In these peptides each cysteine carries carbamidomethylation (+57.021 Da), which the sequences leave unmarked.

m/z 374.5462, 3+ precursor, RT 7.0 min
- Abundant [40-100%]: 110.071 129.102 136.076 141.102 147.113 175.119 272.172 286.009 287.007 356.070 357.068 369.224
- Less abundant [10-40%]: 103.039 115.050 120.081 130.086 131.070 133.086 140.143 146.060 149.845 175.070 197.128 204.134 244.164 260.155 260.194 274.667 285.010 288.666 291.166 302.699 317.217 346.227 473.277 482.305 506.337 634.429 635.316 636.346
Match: HK[GG]IM[Oxidation]LPPR
P(correct): 98%
Elemental formula: C49H84N16O12S; Mass error: -0.7 ppm; Share of listed intensity explained: 23%; Cleavages seen: 4 of 7; Source protein: V-type proton ATPase catalytic subunit A (Atp6v1a, P50516); Position in protein: 164-171; Observed mass: 1120.617 Da
Interpreted peaks: 369.224 is y3, 175.119 is y1, 110.071 is imm(H), 272.172 is y2, 482.305 is y4

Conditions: The biological material was derived from Mus musculus. Sample details: material: liver tissue; health: hepatocellular carcinoma. The proteins had been digested by trypsin. Mass spectrometer: Orbitrap Fusion. Fragmentation method: HCD.